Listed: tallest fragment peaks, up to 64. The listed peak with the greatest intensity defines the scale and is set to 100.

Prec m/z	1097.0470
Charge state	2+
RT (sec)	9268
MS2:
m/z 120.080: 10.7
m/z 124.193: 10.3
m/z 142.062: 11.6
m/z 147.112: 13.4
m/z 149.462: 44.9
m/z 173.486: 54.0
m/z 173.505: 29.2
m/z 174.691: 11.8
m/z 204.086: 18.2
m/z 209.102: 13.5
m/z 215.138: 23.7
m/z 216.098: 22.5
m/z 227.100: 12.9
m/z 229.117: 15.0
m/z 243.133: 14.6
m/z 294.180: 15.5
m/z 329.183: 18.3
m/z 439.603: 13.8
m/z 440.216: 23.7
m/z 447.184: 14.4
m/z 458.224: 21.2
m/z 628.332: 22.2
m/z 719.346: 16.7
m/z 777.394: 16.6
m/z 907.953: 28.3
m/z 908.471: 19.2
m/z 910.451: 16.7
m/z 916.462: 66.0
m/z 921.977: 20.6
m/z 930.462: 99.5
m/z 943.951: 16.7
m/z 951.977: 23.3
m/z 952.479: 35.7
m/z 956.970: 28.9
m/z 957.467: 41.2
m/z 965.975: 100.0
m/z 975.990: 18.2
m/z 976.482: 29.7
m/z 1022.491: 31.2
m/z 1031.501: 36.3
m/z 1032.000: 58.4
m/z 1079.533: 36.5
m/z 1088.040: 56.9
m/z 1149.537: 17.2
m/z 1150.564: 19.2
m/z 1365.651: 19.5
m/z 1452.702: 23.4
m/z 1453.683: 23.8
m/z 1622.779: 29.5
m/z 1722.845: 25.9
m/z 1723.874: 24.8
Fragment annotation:
209.102: HA internal
215.138: a2
216.098: SQ internal
243.133: b2
329.183: ISQ internal
440.216: b4-H2O
458.224: b4
628.332: b6
930.462: b18^2+
956.970: b19-H2O^2+
957.467: y9
965.975: b19^2+
975.990: y19^2+
1022.491: b10
1031.501: b20^2+
1032.000: b20^2+ M+1
1088.040: precursor-H2O^2+
1365.651: y13
1452.702: y14
1622.779: y16
1722.845: b17
Assignment: EISQLGISGDITLTSANHAMI with a sodium ion in place of a proton (+21.982 Da); the site is not settled 90%
Source protein: Galectin-3 (Lgals3, P16110); Protein positions: 244-264; Taxon: Mus musculus

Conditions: Organism(s): Mus musculus. The peptides come from proteins digested with trypsin. The instrument was Orbitrap Fusion Lumos, and the fragmentation method was HCD.